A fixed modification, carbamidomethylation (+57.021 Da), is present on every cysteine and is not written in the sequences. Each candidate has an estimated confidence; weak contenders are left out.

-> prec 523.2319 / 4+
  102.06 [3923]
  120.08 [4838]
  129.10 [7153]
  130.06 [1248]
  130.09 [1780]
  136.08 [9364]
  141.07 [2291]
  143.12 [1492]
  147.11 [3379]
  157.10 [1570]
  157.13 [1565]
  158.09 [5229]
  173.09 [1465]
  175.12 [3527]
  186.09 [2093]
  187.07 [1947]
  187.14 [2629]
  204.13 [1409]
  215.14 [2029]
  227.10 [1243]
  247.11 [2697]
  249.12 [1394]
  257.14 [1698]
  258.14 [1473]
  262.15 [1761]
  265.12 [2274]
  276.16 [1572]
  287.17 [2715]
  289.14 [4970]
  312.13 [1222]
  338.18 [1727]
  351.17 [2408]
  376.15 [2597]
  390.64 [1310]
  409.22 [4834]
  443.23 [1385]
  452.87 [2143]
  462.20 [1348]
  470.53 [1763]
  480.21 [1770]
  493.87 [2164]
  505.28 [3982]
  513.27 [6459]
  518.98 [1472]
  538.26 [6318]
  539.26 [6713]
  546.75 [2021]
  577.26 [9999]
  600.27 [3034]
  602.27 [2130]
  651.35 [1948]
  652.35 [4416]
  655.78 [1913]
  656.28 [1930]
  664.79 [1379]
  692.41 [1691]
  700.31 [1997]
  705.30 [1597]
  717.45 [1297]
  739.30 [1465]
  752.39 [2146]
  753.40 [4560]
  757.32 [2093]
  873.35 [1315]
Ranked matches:
1. NAENAIEALKEYEPEM[Oxidation]GK with a calcium ion in place of two protons (+37.947 Da) (unlocalised)	possible
Observed mass: 2088.898 Da
Explained peaks: 147.11 [y1], 204.13 [y2], 351.17 [y3], 480.21 [y4], 577.26 [y5], 289.14 [y5++], 739.30 [y12++], 186.09 [b2], 546.75 [b10++], 757.32 [b13++], 129.10 [y1-H2O], 130.09 [y1-NH3], 287.17 [y3-CH4SO], 462.20 [y4-H2O], 513.27 [y5-CH4SO], 257.14 [y5-CH4SO++], 602.27 [b11-H2O++], 158.09 [a2], 102.06 [immonium E], 136.08 [immonium Y]

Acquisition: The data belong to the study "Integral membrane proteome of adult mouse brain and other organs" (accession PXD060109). Taxon: Mus musculus. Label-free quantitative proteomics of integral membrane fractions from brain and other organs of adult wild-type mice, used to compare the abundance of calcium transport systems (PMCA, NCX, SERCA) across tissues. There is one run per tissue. The digest was prepared with trypsin.